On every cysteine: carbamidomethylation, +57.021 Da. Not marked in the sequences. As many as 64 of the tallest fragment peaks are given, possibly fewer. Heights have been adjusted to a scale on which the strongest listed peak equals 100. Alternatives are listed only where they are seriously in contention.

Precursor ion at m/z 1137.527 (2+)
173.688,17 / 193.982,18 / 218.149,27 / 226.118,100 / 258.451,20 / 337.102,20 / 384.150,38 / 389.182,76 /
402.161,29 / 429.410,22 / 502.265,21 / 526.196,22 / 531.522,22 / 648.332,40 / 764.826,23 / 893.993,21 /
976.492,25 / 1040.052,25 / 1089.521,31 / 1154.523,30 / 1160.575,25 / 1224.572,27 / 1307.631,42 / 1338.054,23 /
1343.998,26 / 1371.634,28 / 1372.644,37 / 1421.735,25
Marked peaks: y2 218.15, b4-H2O 384.15, b4 402.16, y6-CH4SO 648.33, y11-CH4SO 1160.58, y11 1224.57, y12-CH4SO 1307.63, y12 1371.63, y12+i 1372.64
Possible sequences:
1. EGNTPQYLFANAQQFM[Oxidation]AEAK (prob. 0.60)
2. something else (prob. 0.40)

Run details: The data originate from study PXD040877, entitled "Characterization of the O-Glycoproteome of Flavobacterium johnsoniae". Sample: Flavobacterium johnsoniae UW101. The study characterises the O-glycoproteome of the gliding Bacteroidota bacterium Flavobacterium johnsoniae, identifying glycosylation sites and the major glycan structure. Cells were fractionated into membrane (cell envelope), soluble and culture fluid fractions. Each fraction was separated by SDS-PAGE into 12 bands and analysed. Experimental condition: strain: UW101; extract: SDS-PAGE gel bands, trypsin digest. The peptides come from proteins digested with trypsin. Acquired on Orbitrap Fusion Lumos.